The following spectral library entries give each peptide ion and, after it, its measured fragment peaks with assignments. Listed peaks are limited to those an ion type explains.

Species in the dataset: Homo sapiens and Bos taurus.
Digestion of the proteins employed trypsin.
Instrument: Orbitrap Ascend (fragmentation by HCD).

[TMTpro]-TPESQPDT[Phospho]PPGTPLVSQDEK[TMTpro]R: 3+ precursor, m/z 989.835
175.117 0.153 y1
304.212 0.066 y2^2
305.212 0.119 tag ion
378.263 0.056 a1
406.259 0.491 b1
442.189 0.057 int PESQ
607.416 0.094 y2
632.353 0.117 b3
654.267 0.050 int PESQPD
688.391 0.173 y9^2
719.383 0.082 b4
736.460 0.056 y3
815.950 0.141 y12^2
819.447 0.066 a5
829.432 0.123 b5-18
847.440 0.437 b5
855.477 0.097 y13-18^2
855.973 0.166 y13-18^2+i
864.477 0.973 y13^2
905.997 0.131 y14-98^2
957.171 0.334 precursor-98^3
957.505 1.000 precursor-98^3+i
963.509 0.112 y15-98^2
983.817 0.067 precursor-18^3
1012.039 0.068 y16-98^2
1059.522 0.101 b7
1066.571 0.154 y6
1142.557 0.575 b8-98
1165.644 0.068 y7
1375.777 0.288 y9
1630.891 0.138 y12
1727.949 0.093 y13
Assignment confidence: almost certain, 99%

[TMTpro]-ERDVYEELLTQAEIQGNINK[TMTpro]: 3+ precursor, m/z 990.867
305.212 0.135 tag ion
451.315 0.459 y1
548.347 0.082 y2-17
565.358 0.837 y2
613.302 0.193 b7^2
669.848 0.291 b8^2
678.442 0.198 y3
726.385 0.343 b9^2
767.907 0.201 b10-18^2
831.920 0.233 b11-18^2
840.952 0.363 b11^2
849.503 0.846 y5
876.458 0.375 b12^2
940.975 1.000 b13^2
960.526 0.257 y6-17
977.561 0.467 y6
997.515 0.367 b14^2
1061.548 0.320 b15^2
1090.051 0.093 b16^2
1096.555 0.087 b6
1203.609 0.142 b18^2
1219.696 0.178 y8
1225.598 0.139 b7
1338.695 0.149 b8
1451.769 0.199 b9
1452.773 0.200 b9+i
1552.832 0.100 b10
1751.915 0.107 b12
1880.953 0.134 b13
Assignment confidence: almost certain, 99%

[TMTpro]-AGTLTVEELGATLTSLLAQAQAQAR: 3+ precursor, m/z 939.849
175.118 0.259 y1
305.212 0.245 tag ion
415.253 0.342 int TLTV
445.249 0.322 y4
573.301 0.173 y5
644.345 0.390 y6
748.444 0.263 b5
771.933 0.536 y15^2
772.416 1.000 y7
843.434 0.754 y8
847.513 0.412 b6
1069.610 0.241 y10
1156.624 0.269 y11
1157.621 0.316 y11+i
1200.663 0.324 b9-18
1218.701 0.223 b9
1257.694 0.512 y12
1275.736 0.210 b10
Assignment confidence: almost certain, 99%

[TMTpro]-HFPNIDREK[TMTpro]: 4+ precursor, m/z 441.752
212.100 0.068 int PN
221.639 0.255 b1^2
295.173 0.079 b2^2
305.212 0.170 tag ion
368.735 0.098 y3^2
392.558 0.202 y7^3
414.272 0.304 a1
426.249 0.062 y4^2
451.315 0.069 y1
482.789 0.084 y5^2
531.291 0.040 y6-17^2
539.805 0.283 y6^2
561.349 0.055 a2
579.831 0.047 y7-17^2
580.333 0.053 y7-17^2+i
588.334 1.000 y7^2
661.872 0.100 y8^2
Assignment confidence: almost certain, 99%